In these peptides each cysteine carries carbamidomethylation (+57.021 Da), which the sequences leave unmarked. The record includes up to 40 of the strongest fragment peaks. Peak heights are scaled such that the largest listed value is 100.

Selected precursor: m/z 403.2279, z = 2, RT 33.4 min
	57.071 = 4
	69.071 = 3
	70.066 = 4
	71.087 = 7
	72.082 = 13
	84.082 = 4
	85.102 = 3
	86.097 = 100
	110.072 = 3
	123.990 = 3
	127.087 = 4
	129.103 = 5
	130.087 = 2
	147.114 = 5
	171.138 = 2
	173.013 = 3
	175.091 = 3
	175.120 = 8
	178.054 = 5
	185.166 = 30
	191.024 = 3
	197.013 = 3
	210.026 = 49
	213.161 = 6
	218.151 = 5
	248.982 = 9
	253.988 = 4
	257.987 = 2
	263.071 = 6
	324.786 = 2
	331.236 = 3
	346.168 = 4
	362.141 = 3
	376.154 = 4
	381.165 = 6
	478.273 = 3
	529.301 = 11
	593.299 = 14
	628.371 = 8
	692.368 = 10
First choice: IVDM[+15.9949]IAK
Posterior probability: 99%
Mods: oxidation on M4
Molecular formula: C35H64N8O11S
Mass error: -0.3 ppm
Matched intensity: 63%
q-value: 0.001
Residues whose order the peaks leave open: none
Identified fragments: 72.082 Imm-V, 84.082 Imm-K-NH3, 86.097 Imm-L/I, 129.103 y1-H2O, 130.087 y1-NH3, 147.114 y1, 185.166 a2, 213.161 b2, 218.151 y2, 263.071 int(DM[+15.9949]), 331.236 y3, 362.141 int(VDM[+15.9949]), 376.154 int(DM[+15.9949]I), 478.273 y4, 529.301 y5-CH4SO, 593.299 y5, 628.371 y6-CH4SO, 692.368 y6

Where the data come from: The protease used was trypsin. Spectrometer: Q Exactive.